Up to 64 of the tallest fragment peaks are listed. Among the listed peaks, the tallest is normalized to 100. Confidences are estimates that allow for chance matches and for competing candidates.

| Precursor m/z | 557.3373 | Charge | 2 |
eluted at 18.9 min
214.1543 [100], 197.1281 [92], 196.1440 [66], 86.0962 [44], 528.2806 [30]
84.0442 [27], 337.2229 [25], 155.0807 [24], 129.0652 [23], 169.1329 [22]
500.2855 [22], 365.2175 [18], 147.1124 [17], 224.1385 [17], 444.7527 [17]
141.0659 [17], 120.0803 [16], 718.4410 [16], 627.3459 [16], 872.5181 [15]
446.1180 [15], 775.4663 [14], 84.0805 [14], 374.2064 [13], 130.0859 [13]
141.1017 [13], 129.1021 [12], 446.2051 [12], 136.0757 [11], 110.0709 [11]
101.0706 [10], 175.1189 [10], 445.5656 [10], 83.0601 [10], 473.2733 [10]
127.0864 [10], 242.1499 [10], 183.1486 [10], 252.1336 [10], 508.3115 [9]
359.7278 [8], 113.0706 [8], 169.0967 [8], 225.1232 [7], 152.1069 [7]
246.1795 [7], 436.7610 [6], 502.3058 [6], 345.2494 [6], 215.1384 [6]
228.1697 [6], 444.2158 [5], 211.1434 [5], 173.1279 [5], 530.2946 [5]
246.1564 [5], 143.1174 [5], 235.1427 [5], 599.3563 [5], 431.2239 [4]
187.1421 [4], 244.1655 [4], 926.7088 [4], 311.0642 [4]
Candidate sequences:
- QLPGPLYVVK (prob. 0.99)
Modified residues: none; Calculated monoisotopic mass: 1112.6594 Da; Mass error: +0.6 ppm; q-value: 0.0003; Neutral mass: 1112.660 Da; Order not shown by the fragments: Q1-L2, P5-L6
Assignments: 84.04 -> imm(Q-NH3), 84.08 -> imm(K-NH3), 86.10 -> imm(L/I), 101.07 -> a1, 129.10 -> y1-H2O, 130.09 -> y1-NH3, 136.08 -> imm(Y), 147.11 -> y1, 214.15 -> a2, 224.14 -> b2-H2O, 225.12 -> b2-NH3, 228.17 -> y2-H2O, 242.15 -> b2, 246.18 -> y2, 252.13 -> PGP internal, 345.25 -> y3, 359.73 -> y6++, 365.22 -> LPGP internal, 374.21 -> PLY internal, 431.22 -> GPLY internal, 436.76 -> y8++, 473.27 -> PLYV internal, 508.31 -> y4, 528.28 -> PGPLY internal, 627.35 -> PGPLYV internal, 718.44 -> y6, 775.47 -> y7, 872.52 -> y8

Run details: Protease used: trypsin. Acquired on Q Exactive with HCD.